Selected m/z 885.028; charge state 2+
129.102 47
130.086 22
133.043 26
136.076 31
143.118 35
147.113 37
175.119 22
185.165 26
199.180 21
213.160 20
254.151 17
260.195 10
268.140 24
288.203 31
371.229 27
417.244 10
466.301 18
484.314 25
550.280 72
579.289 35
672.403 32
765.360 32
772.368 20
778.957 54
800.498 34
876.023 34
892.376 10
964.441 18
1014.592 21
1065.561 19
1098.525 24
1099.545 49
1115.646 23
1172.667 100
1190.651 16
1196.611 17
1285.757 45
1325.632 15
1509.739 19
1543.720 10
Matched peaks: y1 +R at 175.12, y2 +I at 288.20, y3 +E at 417.24, y6 +GVV at 672.40, y7 +K at 800.50, y9 +VD at 1014.59, y10 +T at 1115.65, y11 +G at 1172.67, y12 +L at 1285.76, y15++ +GTL at 778.96, b2 +VI at 213.16, b4 +GT at 371.23, b5 +L at 484.31, b5-H2O at 466.30, a2 at 185.17, p-H2O++ at 876.02
Peptide: VIGTLLGTVDKGVVEIR
Confidence: 99%
Other possibilities: none in contention
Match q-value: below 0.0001 | Protein: Eukaryotic translation initiation factor 3 subunit F (NEMVEDRAFT_v1g230299, A7SIV6) | Residues: 32-48 | Measured neutral mass: 1768.041 Da | Stretches of unproven order: V1-I2, G3-T4, V9-D10, G12-V14

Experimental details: Species of origin: Nematostella vectensis. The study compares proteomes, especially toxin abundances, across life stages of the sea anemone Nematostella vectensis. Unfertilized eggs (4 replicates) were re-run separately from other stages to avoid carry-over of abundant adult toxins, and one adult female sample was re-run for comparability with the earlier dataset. Protease: trypsin. Fragmentation: HCD; instrument: Q Exactive.